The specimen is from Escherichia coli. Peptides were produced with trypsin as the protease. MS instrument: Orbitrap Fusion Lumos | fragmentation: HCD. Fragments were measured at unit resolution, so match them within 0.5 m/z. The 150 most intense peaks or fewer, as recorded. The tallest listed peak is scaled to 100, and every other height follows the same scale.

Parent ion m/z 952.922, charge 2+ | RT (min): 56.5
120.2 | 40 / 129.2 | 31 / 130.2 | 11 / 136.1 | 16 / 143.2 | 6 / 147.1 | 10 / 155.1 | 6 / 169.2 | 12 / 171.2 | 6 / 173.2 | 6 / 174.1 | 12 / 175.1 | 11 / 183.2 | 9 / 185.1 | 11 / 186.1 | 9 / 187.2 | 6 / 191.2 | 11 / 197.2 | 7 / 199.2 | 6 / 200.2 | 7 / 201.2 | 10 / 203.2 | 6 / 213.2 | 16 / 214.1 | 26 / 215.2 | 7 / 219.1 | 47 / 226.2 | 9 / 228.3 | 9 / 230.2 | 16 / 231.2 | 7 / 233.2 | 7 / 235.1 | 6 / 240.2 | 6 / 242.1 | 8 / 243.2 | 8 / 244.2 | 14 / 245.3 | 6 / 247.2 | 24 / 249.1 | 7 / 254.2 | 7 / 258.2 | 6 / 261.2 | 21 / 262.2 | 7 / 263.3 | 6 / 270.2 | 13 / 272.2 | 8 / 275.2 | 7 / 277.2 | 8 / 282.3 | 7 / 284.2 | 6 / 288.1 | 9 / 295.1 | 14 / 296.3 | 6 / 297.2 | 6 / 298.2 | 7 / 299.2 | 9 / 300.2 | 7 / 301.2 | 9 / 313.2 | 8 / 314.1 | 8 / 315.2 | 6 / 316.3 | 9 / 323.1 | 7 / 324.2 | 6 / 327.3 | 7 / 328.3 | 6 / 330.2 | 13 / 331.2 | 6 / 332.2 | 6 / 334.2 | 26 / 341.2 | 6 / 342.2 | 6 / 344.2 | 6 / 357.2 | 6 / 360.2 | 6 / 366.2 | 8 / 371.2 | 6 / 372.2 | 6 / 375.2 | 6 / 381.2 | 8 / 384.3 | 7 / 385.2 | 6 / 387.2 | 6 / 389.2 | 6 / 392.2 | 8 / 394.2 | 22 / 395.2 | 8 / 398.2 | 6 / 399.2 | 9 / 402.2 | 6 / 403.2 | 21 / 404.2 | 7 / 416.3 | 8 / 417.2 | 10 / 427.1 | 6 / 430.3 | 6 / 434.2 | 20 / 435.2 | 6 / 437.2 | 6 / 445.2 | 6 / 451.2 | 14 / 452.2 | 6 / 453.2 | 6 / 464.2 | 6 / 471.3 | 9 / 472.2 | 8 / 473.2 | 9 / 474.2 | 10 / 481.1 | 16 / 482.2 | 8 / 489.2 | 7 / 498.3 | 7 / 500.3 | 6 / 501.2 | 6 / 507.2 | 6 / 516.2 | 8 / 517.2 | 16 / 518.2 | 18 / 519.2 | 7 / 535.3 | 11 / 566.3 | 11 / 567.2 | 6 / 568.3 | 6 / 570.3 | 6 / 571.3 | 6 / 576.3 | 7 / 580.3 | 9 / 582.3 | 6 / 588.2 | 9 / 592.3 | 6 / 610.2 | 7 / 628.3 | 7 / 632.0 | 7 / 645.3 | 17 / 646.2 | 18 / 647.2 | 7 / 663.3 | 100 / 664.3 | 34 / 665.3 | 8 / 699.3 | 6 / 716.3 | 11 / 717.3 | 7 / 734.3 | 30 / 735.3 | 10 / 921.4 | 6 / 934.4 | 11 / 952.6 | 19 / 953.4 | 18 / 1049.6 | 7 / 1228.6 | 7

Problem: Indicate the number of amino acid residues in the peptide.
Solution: Length: 16 residues.

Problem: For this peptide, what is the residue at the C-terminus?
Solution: Lysine (K).

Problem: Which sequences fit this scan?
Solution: VFM[+15.9949]ADFEDSLAPDW[+3.9949]NK (probable)

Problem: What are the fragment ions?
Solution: 120.2 (immonium F); 129.2 (y1-18); 147.1 (y1); 219.1 (a2); 243.2 (y2-18); 247.2 (b2); 261.2 (y2); 366.2 (a3); 394.2 (b3); 395.2 (b3+i); 434.2 (y3-17); 435.2 (y3-17+i); 437.2 (a4); 451.2 (y3); 566.3 (y4); 580.3 (b5); 663.3 (y5); 664.3 (y5+i); 716.3 (y6-18); 734.3 (y6); 735.3 (y6+i); 934.4 (y8); 1049.6 (y9)

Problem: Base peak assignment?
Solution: It is y5 at m/z 663.3: the last 5 residues (PDWNK), charge 1+.

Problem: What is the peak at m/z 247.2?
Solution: Assignment for m/z 247.2: b2, i.e. the first 2 residues (VF), charge 1+.

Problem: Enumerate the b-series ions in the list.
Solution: b2, b3 and b5.

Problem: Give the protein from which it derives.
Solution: Malate synthase A (aceB, P08997), residues 113 to 128.